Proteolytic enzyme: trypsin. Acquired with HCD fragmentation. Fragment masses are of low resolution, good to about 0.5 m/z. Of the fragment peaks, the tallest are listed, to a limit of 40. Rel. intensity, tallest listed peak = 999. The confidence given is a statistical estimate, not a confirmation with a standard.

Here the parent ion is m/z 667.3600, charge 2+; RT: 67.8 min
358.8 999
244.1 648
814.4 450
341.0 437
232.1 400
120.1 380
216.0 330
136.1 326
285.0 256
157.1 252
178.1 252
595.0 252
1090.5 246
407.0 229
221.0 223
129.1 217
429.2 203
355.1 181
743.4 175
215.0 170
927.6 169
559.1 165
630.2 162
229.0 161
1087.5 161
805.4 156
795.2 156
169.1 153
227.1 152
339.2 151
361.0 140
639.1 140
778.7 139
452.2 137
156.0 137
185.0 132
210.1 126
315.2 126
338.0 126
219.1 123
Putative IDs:
  (+57.02)-ADYIALAIVDGR (0.70)
  AD(+57.02)YIALAIVDGR (0.15)
The site of the modification is ambiguous.
Peak identities (first sequence): [(129.1, "b1"), (136.1, "imm Y"), (157.1, "y1-H2O"), (215.0, "y2-NH3"), (216.0, "a2"), (232.1, "y2"), (244.1, "b2"), (407.0, "b3"), (429.2, "y4-NH3"), (559.1, "y5"), (630.2, "y6"), (743.4, "y7"), (814.4, "y8"), (927.6, "y9"), (1090.5, "y10")]